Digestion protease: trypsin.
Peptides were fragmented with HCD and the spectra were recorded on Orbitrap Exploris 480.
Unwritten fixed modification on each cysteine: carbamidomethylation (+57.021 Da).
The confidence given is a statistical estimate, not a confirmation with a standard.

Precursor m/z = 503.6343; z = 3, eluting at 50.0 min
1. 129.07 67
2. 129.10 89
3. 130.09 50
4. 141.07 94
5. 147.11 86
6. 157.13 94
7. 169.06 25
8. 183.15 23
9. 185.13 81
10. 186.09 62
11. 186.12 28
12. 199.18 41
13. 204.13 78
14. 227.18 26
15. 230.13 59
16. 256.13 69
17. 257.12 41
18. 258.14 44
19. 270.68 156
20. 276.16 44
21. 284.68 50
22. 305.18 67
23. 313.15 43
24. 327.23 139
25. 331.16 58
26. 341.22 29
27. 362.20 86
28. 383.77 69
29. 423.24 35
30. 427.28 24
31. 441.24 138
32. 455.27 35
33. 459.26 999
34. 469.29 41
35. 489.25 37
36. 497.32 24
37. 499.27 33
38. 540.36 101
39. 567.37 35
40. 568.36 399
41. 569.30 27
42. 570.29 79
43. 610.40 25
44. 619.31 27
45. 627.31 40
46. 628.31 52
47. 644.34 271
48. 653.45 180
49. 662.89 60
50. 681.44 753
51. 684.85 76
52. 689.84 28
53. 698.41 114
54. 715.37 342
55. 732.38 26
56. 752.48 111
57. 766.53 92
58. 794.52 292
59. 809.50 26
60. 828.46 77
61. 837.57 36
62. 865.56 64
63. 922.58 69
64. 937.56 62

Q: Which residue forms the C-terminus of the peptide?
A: Lysine, i.e. K.

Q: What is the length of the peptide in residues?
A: It contains 16 residues.

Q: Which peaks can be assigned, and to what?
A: 147.11 -> y_1, 204.13 -> y_2, 305.18 -> y_3, 362.20 -> y_4, 459.26 -> y_5, 230.13 -> y_5 2+, 644.34 -> y_7, 715.37 -> y_8, 828.46 -> y_9, 662.89 -> y_14 2+, 698.41 -> y_15 2+, 185.13 -> b_2, 469.29 -> b_5, 568.36 -> b_6, 284.68 -> b_6 2+, 681.44 -> b_7, 341.22 -> b_7 2+, 794.52 -> b_8, 865.56 -> b_9, 922.58 -> b_10, 129.10 -> y_1-H2O, 130.09 -> y_1-NH3, 186.12 -> y_2-H2O, 441.24 -> y_5-H2O, 569.30 -> y_6-H2O, 570.29 -> y_6-NH3, 627.31 -> y_7-NH3, 157.13 -> a_2, 540.36 -> a_6, 653.45 -> a_7, 766.53 -> a_8, 837.57 -> a_9, 129.07 -> int(AG), 186.09 -> int(GQ), 199.18 -> int(LL-CO), 227.18 -> int(LL), 256.13 -> int(PGT), 257.12 -> int(AGQ), 313.15 -> int(PGTG)

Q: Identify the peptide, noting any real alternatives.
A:
  IAGRAVLLAGQPGTGK (0.85)
  IAGRAVLIAGQPGTGK (0.15)

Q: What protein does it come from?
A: RuvB-like helicase (LOC113508933, A0A7E5X5W2), residues 67 to 82.

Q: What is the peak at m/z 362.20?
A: The m/z 362.20 peak is y_4, meaning the last 4 residues (GTGK), charge 1+.

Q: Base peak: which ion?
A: Assignment for m/z 459.26: y_5, i.e. the last 5 residues (PGTGK), charge 1+.